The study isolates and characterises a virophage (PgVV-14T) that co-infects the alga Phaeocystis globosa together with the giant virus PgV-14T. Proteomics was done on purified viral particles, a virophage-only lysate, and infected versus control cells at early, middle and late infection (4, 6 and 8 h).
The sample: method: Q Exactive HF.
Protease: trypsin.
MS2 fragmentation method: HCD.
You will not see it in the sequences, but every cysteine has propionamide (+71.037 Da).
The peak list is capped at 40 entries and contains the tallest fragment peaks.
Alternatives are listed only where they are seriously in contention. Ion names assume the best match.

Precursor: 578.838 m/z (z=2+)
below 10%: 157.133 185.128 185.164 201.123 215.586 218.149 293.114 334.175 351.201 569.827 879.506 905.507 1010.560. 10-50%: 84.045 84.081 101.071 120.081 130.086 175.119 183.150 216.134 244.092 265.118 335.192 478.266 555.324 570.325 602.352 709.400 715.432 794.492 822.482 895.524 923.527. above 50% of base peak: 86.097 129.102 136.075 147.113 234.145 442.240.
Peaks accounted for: imm K-NH3 at 84.081, imm L/I at 86.097, y1-H2O at 129.102, y1-NH3 at 130.086, y1 at 147.113, y2-H2O at 216.134, y2 at 234.145, y3 at 335.192, b4 at 442.240, b5 at 555.324, prec-H2O(2+) at 569.827, prec-NH3(2+) at 570.325, y6 at 602.352, b7 at 709.400, y7 at 715.432, a8 at 794.492, b8 at 822.482, b9 at 923.527, b10 at 1010.560
ID: RLGDLPGLTSK, probability 99%
Mods: none; Chemical formula: C50H89N15O16